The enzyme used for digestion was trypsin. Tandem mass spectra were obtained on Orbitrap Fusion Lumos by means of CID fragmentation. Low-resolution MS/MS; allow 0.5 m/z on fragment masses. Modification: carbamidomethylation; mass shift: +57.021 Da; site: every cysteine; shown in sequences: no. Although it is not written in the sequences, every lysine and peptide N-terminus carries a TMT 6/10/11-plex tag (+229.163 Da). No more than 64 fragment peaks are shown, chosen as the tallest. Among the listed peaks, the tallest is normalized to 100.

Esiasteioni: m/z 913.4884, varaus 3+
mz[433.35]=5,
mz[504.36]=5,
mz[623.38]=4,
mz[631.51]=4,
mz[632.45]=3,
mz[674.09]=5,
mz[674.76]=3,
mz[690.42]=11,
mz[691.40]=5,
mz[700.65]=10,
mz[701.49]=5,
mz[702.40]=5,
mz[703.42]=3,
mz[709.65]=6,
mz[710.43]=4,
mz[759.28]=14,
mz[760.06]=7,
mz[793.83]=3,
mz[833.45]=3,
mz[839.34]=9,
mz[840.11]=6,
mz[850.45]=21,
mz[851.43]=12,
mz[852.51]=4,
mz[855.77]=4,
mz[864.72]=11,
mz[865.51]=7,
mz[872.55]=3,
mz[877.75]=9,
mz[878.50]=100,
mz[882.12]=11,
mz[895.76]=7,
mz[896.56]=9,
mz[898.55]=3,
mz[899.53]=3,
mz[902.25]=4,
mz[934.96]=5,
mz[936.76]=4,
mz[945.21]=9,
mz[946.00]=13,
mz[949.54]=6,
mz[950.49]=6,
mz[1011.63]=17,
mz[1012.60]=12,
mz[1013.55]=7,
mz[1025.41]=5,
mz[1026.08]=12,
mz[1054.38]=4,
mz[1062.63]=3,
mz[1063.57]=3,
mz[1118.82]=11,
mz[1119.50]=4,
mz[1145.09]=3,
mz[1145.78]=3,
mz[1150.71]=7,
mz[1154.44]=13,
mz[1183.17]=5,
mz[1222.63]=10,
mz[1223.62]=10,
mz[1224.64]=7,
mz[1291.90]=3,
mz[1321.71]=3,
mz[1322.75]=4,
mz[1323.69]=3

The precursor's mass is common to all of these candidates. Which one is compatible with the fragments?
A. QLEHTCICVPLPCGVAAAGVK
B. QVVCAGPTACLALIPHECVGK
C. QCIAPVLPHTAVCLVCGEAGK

The answer is C. Matched b and y ions stand at 2 for A, 3 for B and 22 for C.

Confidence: 99%
Peak labels:
m/z 850.45: y(6)
m/z 1011.63: b(7)
m/z 759.28: b(12)++
m/z 1012.60: b(7) iso1
m/z 851.43: y(6) iso1
m/z 690.42: y(5)
m/z 864.72: y(14)++
m/z 700.65: b(11)-H2O++
m/z 1222.63: y(9)
m/z 839.34: b(13)++
m/z 945.21: b(15)++
m/z 949.54: y(7)
m/z 709.65: b(11)++
m/z 504.36: y(3)
m/z 691.40: y(5) iso1
m/z 433.35: y(2)
m/z 631.51: b(3)
m/z 898.55: b(6)
m/z 833.45: y(6)-NH3
m/z 1321.71: y(10)
m/z 1062.63: y(8)